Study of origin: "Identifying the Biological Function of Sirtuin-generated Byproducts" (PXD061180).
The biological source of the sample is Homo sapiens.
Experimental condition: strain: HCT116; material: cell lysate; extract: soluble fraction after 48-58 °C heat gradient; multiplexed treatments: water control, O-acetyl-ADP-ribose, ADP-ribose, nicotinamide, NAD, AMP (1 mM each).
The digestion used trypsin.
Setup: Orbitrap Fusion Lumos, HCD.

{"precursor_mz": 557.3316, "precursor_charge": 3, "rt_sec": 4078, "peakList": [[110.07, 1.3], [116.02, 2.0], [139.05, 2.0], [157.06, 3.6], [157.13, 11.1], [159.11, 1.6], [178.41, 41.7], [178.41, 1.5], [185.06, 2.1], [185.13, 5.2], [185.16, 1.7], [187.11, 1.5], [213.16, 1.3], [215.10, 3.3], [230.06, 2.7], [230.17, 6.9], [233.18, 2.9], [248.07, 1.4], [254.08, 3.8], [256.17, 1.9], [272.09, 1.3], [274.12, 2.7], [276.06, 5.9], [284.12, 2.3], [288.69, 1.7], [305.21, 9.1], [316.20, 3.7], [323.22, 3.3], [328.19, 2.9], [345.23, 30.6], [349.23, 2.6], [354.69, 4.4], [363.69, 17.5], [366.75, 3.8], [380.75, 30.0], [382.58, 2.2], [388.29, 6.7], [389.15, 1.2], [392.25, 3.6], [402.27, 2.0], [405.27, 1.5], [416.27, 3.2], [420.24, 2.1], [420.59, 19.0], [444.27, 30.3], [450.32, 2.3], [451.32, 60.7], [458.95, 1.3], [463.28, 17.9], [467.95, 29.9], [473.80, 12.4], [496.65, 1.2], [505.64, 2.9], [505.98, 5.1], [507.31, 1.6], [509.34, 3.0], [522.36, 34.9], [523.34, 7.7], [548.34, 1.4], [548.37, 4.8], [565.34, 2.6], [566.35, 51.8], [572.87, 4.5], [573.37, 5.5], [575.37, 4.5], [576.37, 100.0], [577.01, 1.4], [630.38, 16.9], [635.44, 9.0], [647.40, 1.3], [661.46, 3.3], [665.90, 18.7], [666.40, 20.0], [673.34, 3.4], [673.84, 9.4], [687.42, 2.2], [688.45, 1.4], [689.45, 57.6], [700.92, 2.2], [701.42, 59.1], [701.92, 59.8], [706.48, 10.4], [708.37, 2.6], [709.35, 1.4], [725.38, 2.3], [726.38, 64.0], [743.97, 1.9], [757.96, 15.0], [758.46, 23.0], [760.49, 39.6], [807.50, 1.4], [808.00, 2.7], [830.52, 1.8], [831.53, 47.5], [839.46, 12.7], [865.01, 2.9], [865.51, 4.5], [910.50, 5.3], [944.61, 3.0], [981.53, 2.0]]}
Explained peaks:
b3: 576.37
y3: 726.38
y1: 451.32
b4: 689.45
y2: 566.35
b6: 831.53
b5: 760.49
b2: 463.28
y3(2+): 363.69
y4: 839.46
internal-AL-CO: 157.13
tag ion: 305.21
internal-C[Carbamidomethyl]D: 276.06
y5: 910.50
internal-AL: 185.13
a3: 548.37
y3-H2O(2+): 354.69
b1: 392.25
a4: 661.46
b7: 944.61
internal-LC[Carbamidomethyl]: 274.12
y3-H2O: 708.37
y4(2+): 420.24
y6: 981.53
internal-IAA: 256.17
internal-C[Carbamidomethyl]D-CO: 248.07
y3-NH3: 709.35
y2-H2O: 548.34
internal-LC[Carbamidomethyl]D: 389.15
Shortlist: {"[TMTpro]-SALIAALC[Carbamidomethyl]DK[TMTpro]": "secure, 99%"}
Calculated mass: 1668.9730 Da | Precursor mass error: -0.0 ppm | Backbone bonds with an ion: 9 of 9 | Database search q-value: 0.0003 | Source protein: Immunity-related GTPase family Q protein (IRGQ, Q8WZA9) | Organism: Homo sapiens | Measured neutral mass: 1668.973 Da